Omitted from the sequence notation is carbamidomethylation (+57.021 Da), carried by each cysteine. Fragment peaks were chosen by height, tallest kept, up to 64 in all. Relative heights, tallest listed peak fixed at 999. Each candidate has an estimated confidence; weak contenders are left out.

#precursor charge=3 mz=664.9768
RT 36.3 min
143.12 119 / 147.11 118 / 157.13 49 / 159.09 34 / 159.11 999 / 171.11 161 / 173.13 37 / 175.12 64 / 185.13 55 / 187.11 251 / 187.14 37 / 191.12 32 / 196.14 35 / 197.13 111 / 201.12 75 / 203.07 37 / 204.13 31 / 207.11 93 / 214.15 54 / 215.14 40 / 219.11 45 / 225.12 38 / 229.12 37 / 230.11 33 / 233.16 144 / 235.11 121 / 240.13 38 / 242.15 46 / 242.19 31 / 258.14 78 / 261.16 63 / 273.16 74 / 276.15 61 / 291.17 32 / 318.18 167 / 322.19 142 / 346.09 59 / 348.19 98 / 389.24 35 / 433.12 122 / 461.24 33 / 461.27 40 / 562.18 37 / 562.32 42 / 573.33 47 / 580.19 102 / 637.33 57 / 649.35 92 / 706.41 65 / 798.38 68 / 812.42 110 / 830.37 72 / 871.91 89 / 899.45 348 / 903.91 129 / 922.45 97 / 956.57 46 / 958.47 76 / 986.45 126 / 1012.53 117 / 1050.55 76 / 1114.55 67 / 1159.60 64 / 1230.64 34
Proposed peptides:
1. SVFSDDDIKSFDTM[Oxidation]LEK, 99%
PTMs: oxidation on M14; Formula: C86H133N19O33S; Calculated mass: 1991.9034 Da; Explained intensity: 43%; Backbone bonds with an ion: 8 of 16; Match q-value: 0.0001; Stretches of unproven order: S1-V2, S4-I8, S10-D12, T13-M14
Fragment ions: {"147.11": "y1", "276.15": "y2", "389.24": "y3", "637.33": "y5", "986.45": "y8", "1114.55": "y9", "830.37": "y14²⁺", "903.91": "y15²⁺", "187.11": "b2", "258.14": "y2-H2O", "573.33": "y5-CH4SO", "922.45": "y8-CH4SO", "1050.55": "y9-CH4SO", "798.38": "y14-CH4SO²⁺", "871.91": "y15-CH4SO²⁺", "159.11": "a2", "346.09": "internal DDD", "433.12": "internal SDDD"}
Likely co-fragmented peptide: VAFLSYSTLGSGK, charge 2, m/z 665.36; its peaks: b2 171.11, y2 204.13, y3 291.17, b3 318.18, y4 348.19, y5 461.27, y6 562.32, y7 649.35, y8 812.42, y9 899.45, y10 1012.53, y11 1159.60, y12 1230.64

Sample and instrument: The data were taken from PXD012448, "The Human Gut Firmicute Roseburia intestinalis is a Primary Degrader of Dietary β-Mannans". In terms of species, the sample is from Roseburia intestinalis L1-82. Recorded for this sample: strain: L1-82; genome: PRJNA30005; medium: YCFA with 0.5% glucose; time: mid-exponential phase. Proteolysis: trypsin. Fragmentation was carried out by HCD, with Q Exactive as the instrument.